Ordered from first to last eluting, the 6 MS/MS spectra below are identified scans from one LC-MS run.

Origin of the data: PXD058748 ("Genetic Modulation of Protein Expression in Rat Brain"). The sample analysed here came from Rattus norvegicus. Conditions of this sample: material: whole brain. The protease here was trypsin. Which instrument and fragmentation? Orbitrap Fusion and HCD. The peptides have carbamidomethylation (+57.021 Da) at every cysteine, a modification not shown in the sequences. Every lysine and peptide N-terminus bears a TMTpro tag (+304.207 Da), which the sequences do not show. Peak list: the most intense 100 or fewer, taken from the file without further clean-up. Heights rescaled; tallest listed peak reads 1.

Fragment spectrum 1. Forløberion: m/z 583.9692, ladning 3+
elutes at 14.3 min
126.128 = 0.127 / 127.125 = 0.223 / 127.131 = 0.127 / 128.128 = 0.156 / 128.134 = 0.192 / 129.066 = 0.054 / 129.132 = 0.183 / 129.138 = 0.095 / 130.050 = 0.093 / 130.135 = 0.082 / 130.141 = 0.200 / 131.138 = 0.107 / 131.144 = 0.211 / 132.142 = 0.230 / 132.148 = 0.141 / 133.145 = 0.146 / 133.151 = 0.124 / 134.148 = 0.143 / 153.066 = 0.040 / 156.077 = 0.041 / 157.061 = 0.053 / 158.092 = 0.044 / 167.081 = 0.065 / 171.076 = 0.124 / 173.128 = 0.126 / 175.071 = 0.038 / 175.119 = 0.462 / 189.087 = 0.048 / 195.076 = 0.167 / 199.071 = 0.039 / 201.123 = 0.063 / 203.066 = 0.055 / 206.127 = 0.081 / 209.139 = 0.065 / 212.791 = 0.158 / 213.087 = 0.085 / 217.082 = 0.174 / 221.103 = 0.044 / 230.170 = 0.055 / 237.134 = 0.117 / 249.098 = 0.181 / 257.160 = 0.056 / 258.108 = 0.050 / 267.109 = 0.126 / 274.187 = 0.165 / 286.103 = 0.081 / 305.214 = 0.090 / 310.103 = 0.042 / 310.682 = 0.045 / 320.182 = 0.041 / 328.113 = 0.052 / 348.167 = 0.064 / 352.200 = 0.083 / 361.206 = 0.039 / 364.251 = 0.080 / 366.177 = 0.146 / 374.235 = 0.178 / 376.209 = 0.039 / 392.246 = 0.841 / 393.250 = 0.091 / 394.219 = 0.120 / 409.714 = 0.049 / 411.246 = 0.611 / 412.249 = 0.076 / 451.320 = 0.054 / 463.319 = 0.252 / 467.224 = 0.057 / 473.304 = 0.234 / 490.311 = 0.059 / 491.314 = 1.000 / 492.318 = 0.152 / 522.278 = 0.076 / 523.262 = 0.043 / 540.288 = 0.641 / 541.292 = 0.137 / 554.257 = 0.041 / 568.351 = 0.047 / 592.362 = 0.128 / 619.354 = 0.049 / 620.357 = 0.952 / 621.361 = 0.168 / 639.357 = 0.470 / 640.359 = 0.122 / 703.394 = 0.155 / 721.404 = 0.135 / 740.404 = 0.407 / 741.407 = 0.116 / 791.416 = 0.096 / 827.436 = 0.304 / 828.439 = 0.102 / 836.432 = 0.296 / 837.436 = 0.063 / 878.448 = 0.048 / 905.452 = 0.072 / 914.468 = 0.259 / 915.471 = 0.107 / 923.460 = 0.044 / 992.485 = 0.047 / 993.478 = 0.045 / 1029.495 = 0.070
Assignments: 126.128 [reporter], 127.125 [reporter], 127.131 [reporter], 128.128 [reporter], 128.134 [reporter], 129.132 [reporter], 129.138 [reporter], 130.135 [reporter], 130.141 [reporter], 131.138 [reporter], 131.144 [reporter], 132.142 [reporter], 132.148 [reporter], 133.145 [reporter], 133.151 [reporter], 134.148 [reporter], 157.061 [internal SS-H2O], 158.092 [y1-NH3], 171.076 [internal ST-H2O], 173.128 [internal TV-CO], 175.071 [internal SS], 175.119 [y1], 189.087 [internal ST], 199.071 [internal TD-H2O], 201.123 [internal TV], 203.066 [internal DS], 206.127 [y3++], 209.139 [internal HV-CO], 217.082 [internal TD], 237.134 [internal HV], 249.098 [internal EH-H2O], 257.160 [y2-NH3], 267.109 [internal EH], 274.187 [y2], 305.214 [whole tag], 320.182 [y5++], 348.167 [internal VEH-H2O], 364.251 [a1], 366.177 [internal VEH], 392.246 [b1], 393.250 [b1 13C], 394.219 [y3-NH3], 411.246 [y3], 412.249 [y3 13C], 463.319 [a2], 467.224 [internal TVEH], 473.304 [b2-H2O], 491.314 [b2], 492.318 [b2 13C], 522.278 [y4-H2O], 523.262 [y4-NH3], 540.288 [y4], 541.292 [y4 13C], 592.362 [a3], 620.357 [b3], 621.361 [b3 13C], 639.357 [y5], 640.359 [y5 13C], 703.394 [b4-H2O], 721.404 [b4], 740.404 [y6], 741.407 [y6 13C], 827.436 [y7], 828.439 [y7 13C], 836.432 [b5], 837.436 [b5 13C], 905.452 [b6-H2O], 914.468 [y8], 915.471 [y8 13C], 923.460 [b6], 992.485 [b7-H2O], 1029.495 [y9]
Best hit: SVETDSSTVEHVR
Assignment confidence: 0.99
Next best: none

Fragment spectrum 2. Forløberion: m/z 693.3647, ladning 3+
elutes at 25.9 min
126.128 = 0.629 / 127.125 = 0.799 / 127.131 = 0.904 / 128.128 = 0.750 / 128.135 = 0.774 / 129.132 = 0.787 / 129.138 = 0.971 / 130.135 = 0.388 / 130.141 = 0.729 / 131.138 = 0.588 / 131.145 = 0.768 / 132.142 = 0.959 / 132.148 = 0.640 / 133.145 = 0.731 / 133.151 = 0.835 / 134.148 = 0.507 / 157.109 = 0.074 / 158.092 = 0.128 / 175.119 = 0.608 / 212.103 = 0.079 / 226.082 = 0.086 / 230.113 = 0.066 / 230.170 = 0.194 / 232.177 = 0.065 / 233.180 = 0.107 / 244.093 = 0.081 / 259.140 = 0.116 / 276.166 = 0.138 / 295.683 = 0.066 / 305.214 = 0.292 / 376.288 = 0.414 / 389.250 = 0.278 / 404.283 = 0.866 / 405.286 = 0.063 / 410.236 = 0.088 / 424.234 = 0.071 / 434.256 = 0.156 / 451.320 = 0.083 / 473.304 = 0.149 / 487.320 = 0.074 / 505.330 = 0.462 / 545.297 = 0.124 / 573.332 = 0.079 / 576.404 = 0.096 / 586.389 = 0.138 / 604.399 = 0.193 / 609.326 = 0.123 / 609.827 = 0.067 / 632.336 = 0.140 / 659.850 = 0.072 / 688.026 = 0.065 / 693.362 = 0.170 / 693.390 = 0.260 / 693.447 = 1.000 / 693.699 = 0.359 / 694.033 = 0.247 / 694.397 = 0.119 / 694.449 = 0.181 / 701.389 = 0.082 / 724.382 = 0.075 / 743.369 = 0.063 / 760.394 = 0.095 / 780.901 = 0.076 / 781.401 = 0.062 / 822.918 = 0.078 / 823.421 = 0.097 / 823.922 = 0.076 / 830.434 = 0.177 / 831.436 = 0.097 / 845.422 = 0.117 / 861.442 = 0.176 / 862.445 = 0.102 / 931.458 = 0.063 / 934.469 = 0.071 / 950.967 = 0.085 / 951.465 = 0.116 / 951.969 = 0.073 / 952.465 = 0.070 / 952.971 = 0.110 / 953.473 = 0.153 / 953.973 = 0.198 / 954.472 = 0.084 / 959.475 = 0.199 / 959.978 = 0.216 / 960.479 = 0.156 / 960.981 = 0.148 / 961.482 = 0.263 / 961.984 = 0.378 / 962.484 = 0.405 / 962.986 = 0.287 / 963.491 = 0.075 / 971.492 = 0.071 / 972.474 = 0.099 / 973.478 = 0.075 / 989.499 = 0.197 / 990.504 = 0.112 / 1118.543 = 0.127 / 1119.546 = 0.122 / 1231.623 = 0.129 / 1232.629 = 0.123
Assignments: 126.128 [reporter], 127.125 [reporter], 127.131 [reporter], 128.128 [reporter], 128.135 [reporter], 129.132 [reporter], 129.138 [reporter], 130.135 [reporter], 130.141 [reporter], 131.138 [reporter], 131.145 [reporter], 132.142 [reporter], 132.148 [reporter], 133.145 [reporter], 133.151 [reporter], 134.148 [reporter], 157.109 [y1-H2O], 158.092 [y1-NH3], 175.119 [y1], 259.140 [y2-NH3], 276.166 [y2], 295.683 [b2++], 305.214 [whole tag], 389.250 [y3], 424.234 [b4++], 434.256 [b1], 545.297 [b6++], 573.332 [b2-NH3], 609.326 [b7++], 609.827 [b7++ 13C], 632.336 [y5], 659.850 [b8++], 693.362 [precursor+++], 693.699 [precursor+++ 13C], 694.033 [precursor+++ 13C2], 701.389 [b3-NH3], 743.369 [y6-NH3], 760.394 [y6], 780.901 [b10++], 781.401 [b10++ 13C], 822.918 [y13++], 823.421 [y13++ 13C], 823.922 [y13++ 13C2], 830.434 [b4-NH3], 831.436 [b4-NH3 13C], 845.422 [b11++], 861.442 [y7], 862.445 [y7 13C], 971.492 [y8-H2O], 972.474 [y8-NH3], 973.478 [y8-NH3 13C], 989.499 [y8], 990.504 [y8 13C], 1118.543 [y9], 1119.546 [y9 13C], 1231.623 [y10], 1232.629 [y10 13C]
Best hit: ERQELEQTQNELTR
Assignment confidence: 0.99
Next best: none

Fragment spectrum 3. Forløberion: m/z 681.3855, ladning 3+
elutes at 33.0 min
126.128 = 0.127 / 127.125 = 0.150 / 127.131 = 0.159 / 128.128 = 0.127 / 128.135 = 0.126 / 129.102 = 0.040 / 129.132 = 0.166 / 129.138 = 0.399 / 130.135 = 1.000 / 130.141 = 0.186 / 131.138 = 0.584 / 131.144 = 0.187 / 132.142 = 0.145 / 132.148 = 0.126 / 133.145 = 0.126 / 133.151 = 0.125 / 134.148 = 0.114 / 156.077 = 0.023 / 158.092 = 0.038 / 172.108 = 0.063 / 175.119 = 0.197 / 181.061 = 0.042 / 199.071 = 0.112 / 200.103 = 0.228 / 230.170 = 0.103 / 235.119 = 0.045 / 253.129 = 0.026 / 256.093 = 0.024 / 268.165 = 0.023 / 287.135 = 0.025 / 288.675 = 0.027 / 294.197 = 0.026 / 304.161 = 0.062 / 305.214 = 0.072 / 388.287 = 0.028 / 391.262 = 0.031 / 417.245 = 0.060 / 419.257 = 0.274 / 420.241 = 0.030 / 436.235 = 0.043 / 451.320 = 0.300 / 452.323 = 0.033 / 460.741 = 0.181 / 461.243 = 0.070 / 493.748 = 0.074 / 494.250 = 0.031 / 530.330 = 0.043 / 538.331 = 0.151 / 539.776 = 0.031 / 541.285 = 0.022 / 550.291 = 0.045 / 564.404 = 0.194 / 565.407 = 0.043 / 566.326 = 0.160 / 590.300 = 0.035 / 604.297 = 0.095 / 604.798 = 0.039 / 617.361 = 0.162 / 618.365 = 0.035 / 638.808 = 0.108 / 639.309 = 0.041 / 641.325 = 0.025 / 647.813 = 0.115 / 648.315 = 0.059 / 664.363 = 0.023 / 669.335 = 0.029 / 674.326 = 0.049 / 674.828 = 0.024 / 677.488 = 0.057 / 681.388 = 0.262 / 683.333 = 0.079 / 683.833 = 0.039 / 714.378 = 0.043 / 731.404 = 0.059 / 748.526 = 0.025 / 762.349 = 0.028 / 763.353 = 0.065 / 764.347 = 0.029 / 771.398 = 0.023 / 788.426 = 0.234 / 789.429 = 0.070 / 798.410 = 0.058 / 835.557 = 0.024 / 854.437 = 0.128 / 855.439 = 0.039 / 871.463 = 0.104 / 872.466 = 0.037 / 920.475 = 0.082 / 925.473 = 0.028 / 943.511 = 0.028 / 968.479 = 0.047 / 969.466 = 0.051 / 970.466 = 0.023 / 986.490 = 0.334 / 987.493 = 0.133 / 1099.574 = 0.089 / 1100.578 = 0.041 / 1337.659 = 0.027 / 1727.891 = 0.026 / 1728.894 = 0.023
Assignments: 126.128 [reporter], 127.125 [reporter], 127.131 [reporter], 128.128 [reporter], 128.135 [reporter], 129.132 [reporter], 129.138 [reporter], 130.135 [reporter], 130.141 [reporter], 131.138 [reporter], 131.144 [reporter], 132.142 [reporter], 132.148 [reporter], 133.145 [reporter], 133.151 [reporter], 134.148 [reporter], 288.675 [b2++], 305.214 [whole tag], 451.320 [y1], 452.323 [y1 13C], 460.741 [b6++], 461.243 [b6++ 13C], 539.776 [b8++], 564.404 [y2], 565.407 [y2 13C], 604.297 [b9++], 604.798 [b9++ 13C], 638.808 [b10-H2O++], 639.309 [b10-H2O++ 13C], 647.813 [b10++], 648.315 [b10++ 13C], 674.326 [b11-H2O++], 674.828 [b11-H2O++ 13C], 677.488 [y3], 681.388 [precursor+++], 683.333 [b11++], 683.833 [b11++ 13C], 731.404 [b4-NH3], 748.526 [y4], 788.426 [b5-NH3], 789.429 [b5-NH3 13C], 835.557 [y5], 920.475 [b6]
Best hit: RDTAGDASESALLK
Assignment confidence: 0.99
Next best: none

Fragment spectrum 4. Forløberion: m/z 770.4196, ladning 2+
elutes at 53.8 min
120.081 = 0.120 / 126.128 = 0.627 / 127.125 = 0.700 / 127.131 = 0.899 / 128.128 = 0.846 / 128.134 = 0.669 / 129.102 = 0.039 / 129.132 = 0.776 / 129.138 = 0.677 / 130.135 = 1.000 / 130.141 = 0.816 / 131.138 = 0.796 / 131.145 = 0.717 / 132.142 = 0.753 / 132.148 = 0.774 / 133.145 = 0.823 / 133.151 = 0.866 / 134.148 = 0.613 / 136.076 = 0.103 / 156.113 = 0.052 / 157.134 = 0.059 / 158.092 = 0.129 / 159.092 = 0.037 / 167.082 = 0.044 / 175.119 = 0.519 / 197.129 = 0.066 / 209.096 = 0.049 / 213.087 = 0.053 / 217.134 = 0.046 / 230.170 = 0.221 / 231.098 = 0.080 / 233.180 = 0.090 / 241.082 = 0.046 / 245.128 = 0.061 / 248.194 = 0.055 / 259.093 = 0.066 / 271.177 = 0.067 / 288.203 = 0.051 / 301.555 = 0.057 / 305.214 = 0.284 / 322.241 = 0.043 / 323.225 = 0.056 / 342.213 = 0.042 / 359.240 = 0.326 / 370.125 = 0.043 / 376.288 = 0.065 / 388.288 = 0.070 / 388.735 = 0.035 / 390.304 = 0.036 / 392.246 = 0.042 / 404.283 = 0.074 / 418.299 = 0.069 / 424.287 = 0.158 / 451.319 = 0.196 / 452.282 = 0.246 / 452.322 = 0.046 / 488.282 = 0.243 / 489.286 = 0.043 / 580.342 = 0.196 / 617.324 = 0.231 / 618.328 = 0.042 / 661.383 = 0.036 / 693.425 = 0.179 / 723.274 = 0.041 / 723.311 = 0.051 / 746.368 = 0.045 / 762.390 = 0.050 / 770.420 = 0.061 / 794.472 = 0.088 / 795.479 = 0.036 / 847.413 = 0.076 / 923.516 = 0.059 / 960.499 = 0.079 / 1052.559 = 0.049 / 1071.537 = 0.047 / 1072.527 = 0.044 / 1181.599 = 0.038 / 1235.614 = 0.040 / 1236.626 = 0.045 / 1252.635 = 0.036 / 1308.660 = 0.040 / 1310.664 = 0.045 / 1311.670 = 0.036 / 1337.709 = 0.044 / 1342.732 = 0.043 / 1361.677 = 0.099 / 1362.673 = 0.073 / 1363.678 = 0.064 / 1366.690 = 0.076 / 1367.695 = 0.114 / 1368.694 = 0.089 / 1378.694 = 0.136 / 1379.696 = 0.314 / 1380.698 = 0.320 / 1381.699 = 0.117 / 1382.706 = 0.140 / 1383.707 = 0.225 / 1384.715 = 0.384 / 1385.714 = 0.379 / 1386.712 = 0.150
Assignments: 120.081 [immonium F], 126.128 [reporter], 127.125 [reporter], 127.131 [reporter], 128.128 [reporter], 128.134 [reporter], 129.132 [reporter], 129.138 [reporter], 130.135 [reporter], 130.141 [reporter], 131.138 [reporter], 131.145 [reporter], 132.142 [reporter], 132.148 [reporter], 133.145 [reporter], 133.151 [reporter], 134.148 [reporter], 158.092 [y1-NH3], 175.119 [y1], 271.177 [y2-NH3], 288.203 [y2], 305.214 [whole tag], 342.213 [y3-NH3], 359.240 [y3], 424.287 [a1], 452.282 [b1], 488.282 [y4], 489.286 [y4 13C], 580.342 [b2], 617.324 [y5], 618.328 [y5 13C], 693.425 [b3], 746.368 [y6], 770.420 [precursor++], 794.472 [b4], 795.479 [b4 13C], 847.413 [y7], 923.516 [b5], 960.499 [y8], 1052.559 [b6], 1071.537 [y9-NH3], 1181.599 [b7], 1235.614 [b8-NH3], 1236.626 [b8-NH3 13C], 1252.635 [b8]
Best hit: FQLTEEEALR
Assignment confidence: 0.99
Next best: none

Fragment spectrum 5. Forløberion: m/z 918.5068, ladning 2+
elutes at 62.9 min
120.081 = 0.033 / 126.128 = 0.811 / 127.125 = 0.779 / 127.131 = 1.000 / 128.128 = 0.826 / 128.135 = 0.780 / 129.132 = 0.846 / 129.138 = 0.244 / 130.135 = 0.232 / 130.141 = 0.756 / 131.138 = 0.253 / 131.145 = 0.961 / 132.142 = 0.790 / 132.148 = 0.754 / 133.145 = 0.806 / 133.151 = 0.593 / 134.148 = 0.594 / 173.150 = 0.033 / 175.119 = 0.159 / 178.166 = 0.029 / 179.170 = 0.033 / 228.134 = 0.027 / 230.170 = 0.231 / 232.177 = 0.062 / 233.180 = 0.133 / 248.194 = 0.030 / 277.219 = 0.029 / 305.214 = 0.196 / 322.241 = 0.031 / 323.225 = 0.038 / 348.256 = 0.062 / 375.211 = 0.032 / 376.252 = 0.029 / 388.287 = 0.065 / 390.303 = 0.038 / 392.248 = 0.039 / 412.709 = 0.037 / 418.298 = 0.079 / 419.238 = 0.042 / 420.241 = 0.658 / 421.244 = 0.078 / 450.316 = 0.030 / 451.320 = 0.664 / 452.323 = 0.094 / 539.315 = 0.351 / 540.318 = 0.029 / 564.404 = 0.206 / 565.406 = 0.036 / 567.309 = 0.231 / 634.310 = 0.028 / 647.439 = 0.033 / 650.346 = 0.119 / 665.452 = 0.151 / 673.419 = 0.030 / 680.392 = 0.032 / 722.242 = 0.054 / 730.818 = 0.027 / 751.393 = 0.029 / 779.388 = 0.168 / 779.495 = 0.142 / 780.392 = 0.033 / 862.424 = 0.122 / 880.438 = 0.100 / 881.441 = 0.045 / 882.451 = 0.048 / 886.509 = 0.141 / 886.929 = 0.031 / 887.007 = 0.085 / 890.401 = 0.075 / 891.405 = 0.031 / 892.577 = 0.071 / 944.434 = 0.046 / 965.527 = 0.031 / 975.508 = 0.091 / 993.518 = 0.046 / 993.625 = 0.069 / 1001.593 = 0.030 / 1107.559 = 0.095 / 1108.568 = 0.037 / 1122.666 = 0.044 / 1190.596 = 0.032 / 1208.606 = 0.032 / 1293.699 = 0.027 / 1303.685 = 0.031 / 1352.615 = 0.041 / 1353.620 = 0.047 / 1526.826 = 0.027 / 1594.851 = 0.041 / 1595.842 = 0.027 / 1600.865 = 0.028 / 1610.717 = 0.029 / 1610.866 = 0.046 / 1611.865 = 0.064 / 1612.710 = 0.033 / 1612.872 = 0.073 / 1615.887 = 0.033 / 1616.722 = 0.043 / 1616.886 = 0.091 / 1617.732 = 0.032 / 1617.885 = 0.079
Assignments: 120.081 [immonium F], 126.128 [reporter], 127.125 [reporter], 127.131 [reporter], 128.128 [reporter], 128.135 [reporter], 129.132 [reporter], 129.138 [reporter], 130.135 [reporter], 130.141 [reporter], 131.138 [reporter], 131.145 [reporter], 132.142 [reporter], 132.148 [reporter], 133.145 [reporter], 133.151 [reporter], 134.148 [reporter], 228.134 [internal LN], 305.214 [whole tag], 392.248 [a1], 420.241 [b1], 421.244 [b1 13C], 451.320 [y1], 452.323 [y1 13C], 539.315 [a2], 540.318 [a2 13C], 564.404 [y2], 565.406 [y2 13C], 567.309 [b2], 647.439 [y3-H2O], 650.346 [b3-CH4SO], 665.452 [y3], 779.388 [b4-CH4SO], 779.495 [y4], 780.392 [b4-CH4SO 13C], 880.438 [b5-CH4SO], 881.441 [b5-CH4SO 13C], 882.451 [b5-CH4SO 13C2], 886.509 [precursor-CH4SO++], 887.007 [precursor-CH4SO++ 13C], 892.577 [y5], 944.434 [b5], 993.518 [b6-CH4SO], 993.625 [y6], 1107.559 [b7-CH4SO], 1108.568 [b7-CH4SO 13C], 1122.666 [y7], 1208.606 [b8-CH4SO]
Best hit: DFM(ox)ETLNTLK
Assignment confidence: 0.99
Next best: none

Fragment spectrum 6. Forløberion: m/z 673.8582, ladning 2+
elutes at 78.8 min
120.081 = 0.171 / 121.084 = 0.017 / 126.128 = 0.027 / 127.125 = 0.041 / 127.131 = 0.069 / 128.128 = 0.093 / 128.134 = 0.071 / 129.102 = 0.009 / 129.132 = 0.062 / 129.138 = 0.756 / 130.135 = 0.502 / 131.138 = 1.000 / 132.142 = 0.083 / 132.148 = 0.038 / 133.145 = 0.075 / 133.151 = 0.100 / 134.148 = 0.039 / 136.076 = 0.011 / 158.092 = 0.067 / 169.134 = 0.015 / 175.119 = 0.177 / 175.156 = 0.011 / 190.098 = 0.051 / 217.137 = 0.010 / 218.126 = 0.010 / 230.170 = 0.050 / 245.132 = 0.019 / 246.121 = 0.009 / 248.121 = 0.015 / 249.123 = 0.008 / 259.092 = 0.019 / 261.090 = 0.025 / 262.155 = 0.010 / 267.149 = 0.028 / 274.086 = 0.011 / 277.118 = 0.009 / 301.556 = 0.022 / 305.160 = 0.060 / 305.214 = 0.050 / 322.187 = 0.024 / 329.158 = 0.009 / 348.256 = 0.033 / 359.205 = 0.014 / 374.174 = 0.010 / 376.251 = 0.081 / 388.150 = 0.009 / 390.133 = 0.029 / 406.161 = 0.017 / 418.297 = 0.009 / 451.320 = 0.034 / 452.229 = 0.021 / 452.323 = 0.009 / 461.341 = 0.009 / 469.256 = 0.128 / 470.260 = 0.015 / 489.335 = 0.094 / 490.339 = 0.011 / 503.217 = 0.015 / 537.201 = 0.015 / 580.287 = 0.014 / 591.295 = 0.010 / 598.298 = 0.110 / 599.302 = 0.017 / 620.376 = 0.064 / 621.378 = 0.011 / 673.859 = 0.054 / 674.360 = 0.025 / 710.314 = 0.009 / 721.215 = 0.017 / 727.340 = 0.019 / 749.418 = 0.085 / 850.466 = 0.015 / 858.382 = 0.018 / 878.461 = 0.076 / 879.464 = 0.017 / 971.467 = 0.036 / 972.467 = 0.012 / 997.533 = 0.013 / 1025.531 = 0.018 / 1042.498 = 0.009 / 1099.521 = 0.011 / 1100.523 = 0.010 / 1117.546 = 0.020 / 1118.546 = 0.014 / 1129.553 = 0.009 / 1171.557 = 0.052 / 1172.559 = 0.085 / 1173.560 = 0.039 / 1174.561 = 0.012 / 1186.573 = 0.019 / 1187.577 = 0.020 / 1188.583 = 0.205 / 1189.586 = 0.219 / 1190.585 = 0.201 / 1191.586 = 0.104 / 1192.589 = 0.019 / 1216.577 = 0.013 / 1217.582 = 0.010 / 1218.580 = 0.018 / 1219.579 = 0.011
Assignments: 120.081 [immonium F], 121.084 [immonium F 13C], 126.128 [reporter], 127.125 [reporter], 127.131 [reporter], 128.128 [reporter], 128.134 [reporter], 129.132 [reporter], 129.138 [reporter], 130.135 [reporter], 131.138 [reporter], 132.142 [reporter], 132.148 [reporter], 133.145 [reporter], 133.151 [reporter], 134.148 [reporter], 158.092 [y1-NH3], 175.119 [y1], 217.137 [internal LM-CO], 245.132 [internal LM], 249.123 [internal EF-CO], 259.092 [internal EE], 261.090 [internal ME], 277.118 [internal EF], 305.160 [y2-NH3], 305.214 [whole tag], 322.187 [y2], 348.256 [a1], 374.174 [internal LME], 376.251 [b1], 388.150 [internal EEF-H2O], 390.133 [internal MEE], 406.161 [internal EEF], 452.229 [y3-NH3], 461.341 [a2], 469.256 [y3], 470.260 [y3 13C], 489.335 [b2], 490.339 [b2 13C], 503.217 [internal LMEE], 537.201 [internal MEEF], 580.287 [y4-H2O], 598.298 [y4], 599.302 [y4 13C], 620.376 [b3], 621.378 [b3 13C], 673.859 [precursor++], 674.360 [precursor++ 13C], 710.314 [y5-NH3], 727.340 [y5], 749.418 [b4], 850.466 [a5], 858.382 [y6], 878.461 [b5], 879.464 [b5 13C], 971.467 [y7], 972.467 [y7 13C], 997.533 [a6], 1025.531 [b6]
Best hit: ALMEEFFR
Assignment confidence: 0.99
Next best: none